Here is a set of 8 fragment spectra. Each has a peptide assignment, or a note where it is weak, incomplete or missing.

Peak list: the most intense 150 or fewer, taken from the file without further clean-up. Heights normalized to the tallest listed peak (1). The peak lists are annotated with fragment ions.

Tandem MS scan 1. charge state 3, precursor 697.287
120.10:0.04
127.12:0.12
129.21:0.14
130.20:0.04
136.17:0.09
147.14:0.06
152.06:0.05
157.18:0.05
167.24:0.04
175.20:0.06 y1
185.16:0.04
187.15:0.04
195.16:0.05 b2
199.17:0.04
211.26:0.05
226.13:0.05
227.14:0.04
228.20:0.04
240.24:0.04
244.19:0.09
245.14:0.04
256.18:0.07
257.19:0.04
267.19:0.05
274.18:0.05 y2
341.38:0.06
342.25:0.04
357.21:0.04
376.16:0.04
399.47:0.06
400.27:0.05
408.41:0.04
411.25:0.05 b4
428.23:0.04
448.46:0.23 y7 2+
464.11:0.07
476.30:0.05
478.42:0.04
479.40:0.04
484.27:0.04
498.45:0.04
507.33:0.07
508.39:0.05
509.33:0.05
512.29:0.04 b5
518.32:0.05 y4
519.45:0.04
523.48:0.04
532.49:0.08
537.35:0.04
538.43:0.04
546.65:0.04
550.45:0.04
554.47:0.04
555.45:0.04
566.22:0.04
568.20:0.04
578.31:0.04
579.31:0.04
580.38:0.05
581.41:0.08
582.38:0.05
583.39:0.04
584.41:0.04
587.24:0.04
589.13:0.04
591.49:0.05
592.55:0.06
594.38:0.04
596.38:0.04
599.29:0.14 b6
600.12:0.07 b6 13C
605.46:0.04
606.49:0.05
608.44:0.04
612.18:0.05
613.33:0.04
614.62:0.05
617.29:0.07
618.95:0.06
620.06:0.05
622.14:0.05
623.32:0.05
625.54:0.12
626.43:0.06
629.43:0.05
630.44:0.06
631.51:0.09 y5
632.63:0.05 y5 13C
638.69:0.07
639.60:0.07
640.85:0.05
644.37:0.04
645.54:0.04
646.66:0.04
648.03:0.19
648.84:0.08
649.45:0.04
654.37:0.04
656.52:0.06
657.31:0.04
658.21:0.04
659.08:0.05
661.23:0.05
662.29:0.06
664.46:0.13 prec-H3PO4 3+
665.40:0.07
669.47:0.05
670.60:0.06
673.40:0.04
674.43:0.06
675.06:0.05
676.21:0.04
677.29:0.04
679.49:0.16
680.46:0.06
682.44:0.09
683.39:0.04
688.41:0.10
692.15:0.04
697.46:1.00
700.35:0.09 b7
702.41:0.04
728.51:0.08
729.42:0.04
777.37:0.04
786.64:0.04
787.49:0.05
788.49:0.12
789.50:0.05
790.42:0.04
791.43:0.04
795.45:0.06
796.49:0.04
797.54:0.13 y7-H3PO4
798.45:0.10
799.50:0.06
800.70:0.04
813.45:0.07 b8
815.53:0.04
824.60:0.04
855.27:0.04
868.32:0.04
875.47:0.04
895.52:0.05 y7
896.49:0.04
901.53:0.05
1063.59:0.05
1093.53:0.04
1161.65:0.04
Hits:
- GHSETSTLSS(ph)QPS(ph)IDEVR - 0.25
- GHSETS(ph)TLSSQPS(ph)IDEVR - 0.25
- GHSETSTLS(ph)SQPS(ph)IDEVR - 0.20
- GHS(ph)ETSTLSSQPS(ph)IDEVR - 0.10
The doubt is over which residue is modified.

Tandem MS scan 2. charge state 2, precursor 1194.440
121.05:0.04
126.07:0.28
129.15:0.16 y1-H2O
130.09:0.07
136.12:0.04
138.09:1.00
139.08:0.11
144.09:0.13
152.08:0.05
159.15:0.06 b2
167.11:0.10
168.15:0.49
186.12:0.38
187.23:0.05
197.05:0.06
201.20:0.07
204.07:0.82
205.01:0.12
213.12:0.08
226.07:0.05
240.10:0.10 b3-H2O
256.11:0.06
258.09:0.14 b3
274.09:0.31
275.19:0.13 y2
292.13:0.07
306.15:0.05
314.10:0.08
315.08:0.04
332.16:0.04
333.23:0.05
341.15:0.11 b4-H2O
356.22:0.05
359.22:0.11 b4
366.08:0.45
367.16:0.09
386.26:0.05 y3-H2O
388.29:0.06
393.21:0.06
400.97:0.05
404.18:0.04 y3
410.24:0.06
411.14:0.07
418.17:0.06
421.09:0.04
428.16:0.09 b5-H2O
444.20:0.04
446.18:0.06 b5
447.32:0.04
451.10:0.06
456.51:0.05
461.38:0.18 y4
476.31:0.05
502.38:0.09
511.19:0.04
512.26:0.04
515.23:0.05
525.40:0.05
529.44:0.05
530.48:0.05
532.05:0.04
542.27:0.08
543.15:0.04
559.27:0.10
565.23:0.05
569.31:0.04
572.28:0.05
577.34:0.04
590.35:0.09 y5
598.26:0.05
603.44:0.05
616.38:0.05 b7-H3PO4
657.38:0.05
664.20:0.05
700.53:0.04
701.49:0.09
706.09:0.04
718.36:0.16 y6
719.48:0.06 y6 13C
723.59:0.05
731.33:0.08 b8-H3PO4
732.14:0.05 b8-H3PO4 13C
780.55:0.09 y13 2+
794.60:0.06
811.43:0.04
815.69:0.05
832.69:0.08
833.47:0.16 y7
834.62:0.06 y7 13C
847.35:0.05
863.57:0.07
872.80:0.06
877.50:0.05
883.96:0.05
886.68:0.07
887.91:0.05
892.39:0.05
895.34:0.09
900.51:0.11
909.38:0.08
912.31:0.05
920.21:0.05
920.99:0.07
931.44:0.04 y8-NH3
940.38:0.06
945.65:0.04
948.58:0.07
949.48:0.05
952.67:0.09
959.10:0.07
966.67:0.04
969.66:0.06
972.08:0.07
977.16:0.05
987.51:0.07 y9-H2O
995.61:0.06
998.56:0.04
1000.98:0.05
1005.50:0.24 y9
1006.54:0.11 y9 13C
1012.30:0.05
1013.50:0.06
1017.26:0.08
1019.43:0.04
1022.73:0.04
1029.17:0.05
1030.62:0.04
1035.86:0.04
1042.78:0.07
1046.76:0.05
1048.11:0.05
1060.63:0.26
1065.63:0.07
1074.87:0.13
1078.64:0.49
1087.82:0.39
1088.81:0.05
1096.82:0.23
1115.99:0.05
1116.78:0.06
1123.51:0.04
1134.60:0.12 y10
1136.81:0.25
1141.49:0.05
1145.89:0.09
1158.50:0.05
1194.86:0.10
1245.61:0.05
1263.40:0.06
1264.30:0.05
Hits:
- TGVTSTS(ph)DS(ph)EEEGDDQEGEKK - 0.40
- TGVTST(ph)SDS(ph)EEEGDDQEGEKK - 0.30
- TGVTST(ph)S(ph)DSEEEGDDQEGEKK - 0.15
- TGVTS(ph)TSDS(ph)EEEGDDQEGEKK - 0.05
The doubt is over which residue is modified.

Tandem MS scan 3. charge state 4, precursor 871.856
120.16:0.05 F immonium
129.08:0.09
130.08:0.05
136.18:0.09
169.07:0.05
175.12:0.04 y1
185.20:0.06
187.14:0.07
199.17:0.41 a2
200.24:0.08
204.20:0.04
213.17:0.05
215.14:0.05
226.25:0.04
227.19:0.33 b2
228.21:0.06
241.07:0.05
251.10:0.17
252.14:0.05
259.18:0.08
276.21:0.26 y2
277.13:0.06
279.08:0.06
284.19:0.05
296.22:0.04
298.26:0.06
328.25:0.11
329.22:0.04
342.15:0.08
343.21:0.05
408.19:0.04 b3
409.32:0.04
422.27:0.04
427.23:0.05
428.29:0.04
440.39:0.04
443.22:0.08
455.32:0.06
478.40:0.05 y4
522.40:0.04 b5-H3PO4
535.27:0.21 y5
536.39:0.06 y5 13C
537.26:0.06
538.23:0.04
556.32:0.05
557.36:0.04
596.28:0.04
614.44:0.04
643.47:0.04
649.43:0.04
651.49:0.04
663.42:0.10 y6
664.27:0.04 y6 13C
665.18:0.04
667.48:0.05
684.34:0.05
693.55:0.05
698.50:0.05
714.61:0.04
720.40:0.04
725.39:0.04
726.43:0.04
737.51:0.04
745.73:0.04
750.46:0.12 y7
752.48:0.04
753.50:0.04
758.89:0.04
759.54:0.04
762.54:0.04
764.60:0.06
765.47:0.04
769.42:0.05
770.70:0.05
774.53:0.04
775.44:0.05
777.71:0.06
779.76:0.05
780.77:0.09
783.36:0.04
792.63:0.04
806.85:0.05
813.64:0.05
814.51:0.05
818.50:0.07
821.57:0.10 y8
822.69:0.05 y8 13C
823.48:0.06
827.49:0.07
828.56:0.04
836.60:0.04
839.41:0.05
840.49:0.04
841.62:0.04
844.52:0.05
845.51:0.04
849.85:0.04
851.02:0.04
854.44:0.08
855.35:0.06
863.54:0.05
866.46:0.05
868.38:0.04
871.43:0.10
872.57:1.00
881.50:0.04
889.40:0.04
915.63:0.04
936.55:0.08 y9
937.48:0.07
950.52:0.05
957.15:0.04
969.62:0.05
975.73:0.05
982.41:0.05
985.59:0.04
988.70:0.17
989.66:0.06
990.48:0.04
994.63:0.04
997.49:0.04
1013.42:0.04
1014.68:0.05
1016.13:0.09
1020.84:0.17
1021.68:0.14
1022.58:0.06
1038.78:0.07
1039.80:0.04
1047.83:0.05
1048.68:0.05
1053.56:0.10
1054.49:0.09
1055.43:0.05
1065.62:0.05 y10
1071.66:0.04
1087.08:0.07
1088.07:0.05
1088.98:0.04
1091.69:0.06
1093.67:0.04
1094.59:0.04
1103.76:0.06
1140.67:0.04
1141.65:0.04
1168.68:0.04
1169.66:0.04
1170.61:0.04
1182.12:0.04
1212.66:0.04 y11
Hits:
- LLT(ph)PDEIKQS(ph)PDEFC(cam)HSDFEDASQGSDTR - 0.80
- LLTPDEIKQS(ph)PDEFC(cam)HS(ph)DFEDASQGSDTR - 0.15
- LLT(ph)PDEIKQSPDEFC(cam)HS(ph)DFEDASQGSDTR - 0.05
The doubt is over which residue is modified.

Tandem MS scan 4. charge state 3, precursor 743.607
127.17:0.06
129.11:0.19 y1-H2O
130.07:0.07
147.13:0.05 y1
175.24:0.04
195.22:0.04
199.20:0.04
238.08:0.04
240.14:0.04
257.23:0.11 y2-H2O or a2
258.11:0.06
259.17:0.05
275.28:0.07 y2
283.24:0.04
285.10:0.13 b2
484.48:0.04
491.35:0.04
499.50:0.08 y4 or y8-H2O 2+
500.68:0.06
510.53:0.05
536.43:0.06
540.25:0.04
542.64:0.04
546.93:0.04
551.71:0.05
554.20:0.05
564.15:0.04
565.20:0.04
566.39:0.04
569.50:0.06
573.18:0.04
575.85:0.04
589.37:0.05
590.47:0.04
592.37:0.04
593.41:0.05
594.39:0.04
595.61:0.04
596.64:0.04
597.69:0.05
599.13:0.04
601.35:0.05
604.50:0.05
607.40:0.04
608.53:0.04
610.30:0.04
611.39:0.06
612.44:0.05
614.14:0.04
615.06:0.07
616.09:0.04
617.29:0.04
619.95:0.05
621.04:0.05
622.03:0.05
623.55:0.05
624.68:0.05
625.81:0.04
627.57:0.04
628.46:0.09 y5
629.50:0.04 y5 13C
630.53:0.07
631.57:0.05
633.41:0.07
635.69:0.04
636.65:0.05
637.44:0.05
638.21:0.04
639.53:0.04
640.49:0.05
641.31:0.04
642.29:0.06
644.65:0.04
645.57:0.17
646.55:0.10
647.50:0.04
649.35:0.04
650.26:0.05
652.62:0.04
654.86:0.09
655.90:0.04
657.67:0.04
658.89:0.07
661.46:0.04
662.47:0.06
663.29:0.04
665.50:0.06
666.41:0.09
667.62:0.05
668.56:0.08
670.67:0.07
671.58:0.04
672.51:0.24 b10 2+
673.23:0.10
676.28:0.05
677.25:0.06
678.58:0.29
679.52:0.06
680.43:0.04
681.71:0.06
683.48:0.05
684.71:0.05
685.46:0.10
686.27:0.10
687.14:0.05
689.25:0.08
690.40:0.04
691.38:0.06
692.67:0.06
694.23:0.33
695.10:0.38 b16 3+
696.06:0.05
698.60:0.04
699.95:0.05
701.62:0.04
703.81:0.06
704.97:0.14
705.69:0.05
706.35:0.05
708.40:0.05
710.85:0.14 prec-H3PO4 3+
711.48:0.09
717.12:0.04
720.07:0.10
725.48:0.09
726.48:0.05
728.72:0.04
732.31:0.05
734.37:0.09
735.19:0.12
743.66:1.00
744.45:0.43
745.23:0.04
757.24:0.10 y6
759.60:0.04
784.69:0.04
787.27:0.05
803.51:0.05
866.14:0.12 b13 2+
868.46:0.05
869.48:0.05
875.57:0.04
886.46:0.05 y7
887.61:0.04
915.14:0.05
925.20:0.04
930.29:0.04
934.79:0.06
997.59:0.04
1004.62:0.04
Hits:
- HFYS(ph)SSES(ph)EEEEESHKK - 0.35
- HFYS(ph)SS(ph)ESEEEEESHKK - 0.15
- HFYS(ph)S(ph)SESEEEEESHKK - 0.15
- HFYSSS(ph)ES(ph)EEEEESHKK - 0.10
The doubt is over which residue is modified.

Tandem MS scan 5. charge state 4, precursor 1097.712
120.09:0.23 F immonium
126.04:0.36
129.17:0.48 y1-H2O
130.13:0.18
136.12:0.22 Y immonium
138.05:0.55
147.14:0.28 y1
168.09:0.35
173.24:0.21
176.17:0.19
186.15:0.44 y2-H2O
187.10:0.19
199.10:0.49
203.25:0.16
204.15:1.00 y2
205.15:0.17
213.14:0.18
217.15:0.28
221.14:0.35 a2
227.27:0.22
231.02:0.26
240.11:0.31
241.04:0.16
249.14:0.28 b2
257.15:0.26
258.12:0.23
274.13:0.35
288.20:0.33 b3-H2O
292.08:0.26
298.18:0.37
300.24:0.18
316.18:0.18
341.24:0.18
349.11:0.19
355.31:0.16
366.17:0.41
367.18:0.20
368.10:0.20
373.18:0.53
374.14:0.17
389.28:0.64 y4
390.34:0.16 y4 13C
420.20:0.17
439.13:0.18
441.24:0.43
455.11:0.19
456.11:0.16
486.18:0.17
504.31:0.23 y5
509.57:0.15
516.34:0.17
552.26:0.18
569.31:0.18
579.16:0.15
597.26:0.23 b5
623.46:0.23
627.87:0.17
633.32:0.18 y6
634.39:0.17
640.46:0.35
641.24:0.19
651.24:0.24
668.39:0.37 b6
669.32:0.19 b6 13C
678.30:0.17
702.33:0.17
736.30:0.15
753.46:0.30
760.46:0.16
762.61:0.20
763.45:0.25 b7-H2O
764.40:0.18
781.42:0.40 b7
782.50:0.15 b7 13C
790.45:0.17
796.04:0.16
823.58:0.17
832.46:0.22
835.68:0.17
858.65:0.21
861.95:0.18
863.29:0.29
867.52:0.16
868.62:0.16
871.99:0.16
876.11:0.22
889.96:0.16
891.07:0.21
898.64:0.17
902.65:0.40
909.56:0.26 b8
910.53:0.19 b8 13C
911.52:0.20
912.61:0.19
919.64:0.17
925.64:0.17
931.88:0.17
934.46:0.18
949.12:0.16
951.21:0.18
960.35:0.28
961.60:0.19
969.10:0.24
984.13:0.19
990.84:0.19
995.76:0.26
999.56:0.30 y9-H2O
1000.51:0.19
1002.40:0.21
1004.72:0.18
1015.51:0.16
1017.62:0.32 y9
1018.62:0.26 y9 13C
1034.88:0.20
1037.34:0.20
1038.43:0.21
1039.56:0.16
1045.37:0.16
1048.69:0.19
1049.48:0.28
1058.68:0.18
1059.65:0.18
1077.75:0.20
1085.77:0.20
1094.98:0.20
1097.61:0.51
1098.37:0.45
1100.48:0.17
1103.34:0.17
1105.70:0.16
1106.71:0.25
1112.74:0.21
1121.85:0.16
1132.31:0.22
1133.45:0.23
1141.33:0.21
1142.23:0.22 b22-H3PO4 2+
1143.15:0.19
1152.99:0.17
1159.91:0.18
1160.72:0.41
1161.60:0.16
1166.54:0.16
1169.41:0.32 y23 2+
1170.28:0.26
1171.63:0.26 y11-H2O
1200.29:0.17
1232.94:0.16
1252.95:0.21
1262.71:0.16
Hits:
- FTGYQAIQQQS(ph)SSETEGEGGNTADASSEEEGDRVEEDGKGK - 0.20
- FTGYQAIQQQSS(ph)SETEGEGGNTADASSEEEGDRVEEDGKGK - 0.20
- FTGYQAIQQQSSS(ph)ETEGEGGNTADASSEEEGDRVEEDGKGK - 0.20
- FTGYQAIQQQSSSET(ph)EGEGGNTADASSEEEGDRVEEDGKGK - 0.15
The doubt is over which residue is modified.

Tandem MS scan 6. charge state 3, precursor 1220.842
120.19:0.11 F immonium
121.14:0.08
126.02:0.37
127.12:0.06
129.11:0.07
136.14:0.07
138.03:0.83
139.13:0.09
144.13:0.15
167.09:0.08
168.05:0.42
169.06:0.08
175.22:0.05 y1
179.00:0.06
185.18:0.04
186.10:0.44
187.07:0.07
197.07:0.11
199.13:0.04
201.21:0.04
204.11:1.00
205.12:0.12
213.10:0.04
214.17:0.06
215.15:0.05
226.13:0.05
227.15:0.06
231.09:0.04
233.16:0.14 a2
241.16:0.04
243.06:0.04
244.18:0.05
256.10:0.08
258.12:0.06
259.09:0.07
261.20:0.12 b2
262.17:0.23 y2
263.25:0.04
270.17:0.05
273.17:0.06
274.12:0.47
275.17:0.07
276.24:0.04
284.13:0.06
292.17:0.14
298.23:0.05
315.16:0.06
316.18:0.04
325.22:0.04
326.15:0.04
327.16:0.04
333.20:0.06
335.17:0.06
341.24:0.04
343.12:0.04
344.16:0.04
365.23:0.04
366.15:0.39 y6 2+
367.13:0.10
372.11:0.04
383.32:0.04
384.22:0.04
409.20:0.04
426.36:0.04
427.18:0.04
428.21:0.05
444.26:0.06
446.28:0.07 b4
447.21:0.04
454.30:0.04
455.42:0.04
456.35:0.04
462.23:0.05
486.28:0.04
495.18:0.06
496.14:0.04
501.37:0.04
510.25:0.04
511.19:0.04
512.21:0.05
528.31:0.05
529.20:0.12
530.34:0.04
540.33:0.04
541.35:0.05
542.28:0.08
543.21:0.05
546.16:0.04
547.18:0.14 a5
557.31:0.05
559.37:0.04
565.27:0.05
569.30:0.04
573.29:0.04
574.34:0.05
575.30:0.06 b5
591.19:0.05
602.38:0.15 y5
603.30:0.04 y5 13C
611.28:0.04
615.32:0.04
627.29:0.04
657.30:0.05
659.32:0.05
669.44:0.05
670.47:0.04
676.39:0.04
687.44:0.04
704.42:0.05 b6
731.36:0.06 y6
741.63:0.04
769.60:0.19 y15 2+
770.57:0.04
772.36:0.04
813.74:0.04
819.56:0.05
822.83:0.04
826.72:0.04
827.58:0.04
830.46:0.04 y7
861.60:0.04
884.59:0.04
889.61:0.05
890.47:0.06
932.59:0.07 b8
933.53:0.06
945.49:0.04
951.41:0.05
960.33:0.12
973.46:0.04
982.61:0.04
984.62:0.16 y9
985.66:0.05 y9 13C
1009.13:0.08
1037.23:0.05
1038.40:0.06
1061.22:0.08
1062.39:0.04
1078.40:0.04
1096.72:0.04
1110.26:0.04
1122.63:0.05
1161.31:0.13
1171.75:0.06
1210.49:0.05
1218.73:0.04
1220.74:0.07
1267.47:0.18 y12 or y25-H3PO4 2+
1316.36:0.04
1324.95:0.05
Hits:
- LFGQEELDPDSLS(ph)DASGS(ph)DGGRGPEPGVEPQDSR - 0.20
- LFGQEELDPDSLS(ph)DAS(ph)GSDGGRGPEPGVEPQDSR - 0.20
- LFGQEELDPDS(ph)LSDASGS(ph)DGGRGPEPGVEPQDSR - 0.20
- LFGQEELDPDS(ph)LSDAS(ph)GSDGGRGPEPGVEPQDSR - 0.20
The doubt is over which residue is modified.

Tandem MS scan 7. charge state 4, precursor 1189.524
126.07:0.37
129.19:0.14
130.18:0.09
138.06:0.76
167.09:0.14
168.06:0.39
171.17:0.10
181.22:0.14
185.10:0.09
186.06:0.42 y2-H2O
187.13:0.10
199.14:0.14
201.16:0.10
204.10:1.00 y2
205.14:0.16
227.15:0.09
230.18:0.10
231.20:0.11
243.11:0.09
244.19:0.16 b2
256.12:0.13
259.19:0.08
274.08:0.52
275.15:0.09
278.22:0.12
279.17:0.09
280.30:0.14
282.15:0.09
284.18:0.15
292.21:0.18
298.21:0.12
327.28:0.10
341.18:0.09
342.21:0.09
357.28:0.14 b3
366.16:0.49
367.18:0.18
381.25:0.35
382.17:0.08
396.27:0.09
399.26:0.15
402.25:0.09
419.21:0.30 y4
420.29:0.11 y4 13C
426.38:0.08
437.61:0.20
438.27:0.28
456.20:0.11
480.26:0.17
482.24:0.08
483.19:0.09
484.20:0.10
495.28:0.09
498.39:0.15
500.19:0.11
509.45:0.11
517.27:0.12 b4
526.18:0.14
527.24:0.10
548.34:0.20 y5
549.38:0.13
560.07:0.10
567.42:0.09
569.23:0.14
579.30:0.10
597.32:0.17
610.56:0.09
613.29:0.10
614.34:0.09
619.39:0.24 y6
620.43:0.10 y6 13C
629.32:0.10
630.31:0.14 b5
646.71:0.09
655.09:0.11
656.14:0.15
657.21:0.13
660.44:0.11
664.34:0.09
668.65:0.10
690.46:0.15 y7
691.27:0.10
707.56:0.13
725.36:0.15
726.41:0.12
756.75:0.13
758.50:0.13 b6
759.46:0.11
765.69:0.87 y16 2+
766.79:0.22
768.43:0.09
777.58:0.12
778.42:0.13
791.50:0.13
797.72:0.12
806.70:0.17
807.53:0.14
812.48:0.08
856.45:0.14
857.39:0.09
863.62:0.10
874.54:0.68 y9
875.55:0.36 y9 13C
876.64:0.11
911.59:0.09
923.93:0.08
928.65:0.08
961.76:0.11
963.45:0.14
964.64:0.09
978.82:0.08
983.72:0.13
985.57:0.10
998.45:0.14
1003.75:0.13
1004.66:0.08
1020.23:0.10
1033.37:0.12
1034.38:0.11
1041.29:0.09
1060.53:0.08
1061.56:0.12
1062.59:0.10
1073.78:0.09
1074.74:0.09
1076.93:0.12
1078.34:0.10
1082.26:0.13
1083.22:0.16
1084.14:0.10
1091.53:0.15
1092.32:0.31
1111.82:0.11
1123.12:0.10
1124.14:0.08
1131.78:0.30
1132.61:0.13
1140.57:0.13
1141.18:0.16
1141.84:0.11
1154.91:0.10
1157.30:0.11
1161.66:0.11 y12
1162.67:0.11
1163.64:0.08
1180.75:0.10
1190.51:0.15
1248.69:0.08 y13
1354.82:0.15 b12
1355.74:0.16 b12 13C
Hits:
- QDIC(cam)LKPSPDTVPTVTVSEPEDDS(ph)PGSIT(ph)PPSSGTEPSAAESQGK - 0.25
- QDIC(cam)LKPSPDTVPTVTVSEPEDDS(ph)PGSITPPSS(ph)GTEPSAAESQGK - 0.20
- QDIC(cam)LKPSPDTVPTVTVSEPEDDS(ph)PGSITPPS(ph)SGTEPSAAESQGK - 0.15
The doubt is over which residue is modified.

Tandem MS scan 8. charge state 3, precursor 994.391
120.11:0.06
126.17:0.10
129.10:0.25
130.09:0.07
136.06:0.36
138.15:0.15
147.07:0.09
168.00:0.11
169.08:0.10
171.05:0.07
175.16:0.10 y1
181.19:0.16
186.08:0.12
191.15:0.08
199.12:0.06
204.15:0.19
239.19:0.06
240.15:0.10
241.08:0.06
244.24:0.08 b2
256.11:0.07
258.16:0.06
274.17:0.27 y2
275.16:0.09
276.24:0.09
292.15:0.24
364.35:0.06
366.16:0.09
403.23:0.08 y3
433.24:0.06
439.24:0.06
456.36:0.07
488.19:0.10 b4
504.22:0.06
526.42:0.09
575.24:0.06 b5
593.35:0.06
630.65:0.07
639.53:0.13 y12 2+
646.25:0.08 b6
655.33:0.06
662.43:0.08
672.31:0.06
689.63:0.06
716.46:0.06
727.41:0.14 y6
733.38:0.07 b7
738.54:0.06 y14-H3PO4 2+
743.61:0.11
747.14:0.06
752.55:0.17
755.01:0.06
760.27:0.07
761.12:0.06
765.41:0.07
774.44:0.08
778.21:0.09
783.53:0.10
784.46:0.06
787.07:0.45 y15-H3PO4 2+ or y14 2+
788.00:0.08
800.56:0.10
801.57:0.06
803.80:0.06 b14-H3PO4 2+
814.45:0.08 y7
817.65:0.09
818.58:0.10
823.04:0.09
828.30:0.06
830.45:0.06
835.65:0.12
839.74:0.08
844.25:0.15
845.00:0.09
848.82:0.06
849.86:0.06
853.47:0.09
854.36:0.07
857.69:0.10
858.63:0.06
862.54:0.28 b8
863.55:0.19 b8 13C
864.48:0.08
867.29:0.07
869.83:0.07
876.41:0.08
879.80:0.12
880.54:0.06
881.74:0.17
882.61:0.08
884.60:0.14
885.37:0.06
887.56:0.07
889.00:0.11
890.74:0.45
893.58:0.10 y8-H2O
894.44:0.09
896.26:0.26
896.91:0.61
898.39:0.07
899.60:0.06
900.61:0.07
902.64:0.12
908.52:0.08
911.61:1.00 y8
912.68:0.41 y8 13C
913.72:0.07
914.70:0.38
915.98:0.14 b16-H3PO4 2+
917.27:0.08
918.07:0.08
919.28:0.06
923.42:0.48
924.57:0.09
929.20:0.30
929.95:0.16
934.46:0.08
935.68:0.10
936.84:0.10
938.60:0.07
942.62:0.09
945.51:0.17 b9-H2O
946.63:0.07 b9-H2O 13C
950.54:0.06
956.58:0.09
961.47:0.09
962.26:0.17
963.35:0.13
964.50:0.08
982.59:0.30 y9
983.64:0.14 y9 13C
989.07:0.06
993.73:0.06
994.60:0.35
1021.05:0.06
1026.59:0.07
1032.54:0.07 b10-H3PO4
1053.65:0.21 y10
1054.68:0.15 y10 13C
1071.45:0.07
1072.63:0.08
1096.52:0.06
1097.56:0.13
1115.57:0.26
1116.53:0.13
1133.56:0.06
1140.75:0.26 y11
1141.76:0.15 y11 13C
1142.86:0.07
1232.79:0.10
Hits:
- SRDESASETS(ph)T(ph)PS(ph)EHSAAPSPQVEVR - 0.75
- SRDESASET(ph)ST(ph)PS(ph)EHSAAPSPQVEVR - 0.10
The doubt is over which residue is modified.

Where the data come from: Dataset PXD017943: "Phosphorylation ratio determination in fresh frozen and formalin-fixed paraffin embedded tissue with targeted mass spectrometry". This sample is of Homo sapiens origin. Spectra from Orbitrap Fusion Lumos. Fragment m/z values are accurate only to about 0.5.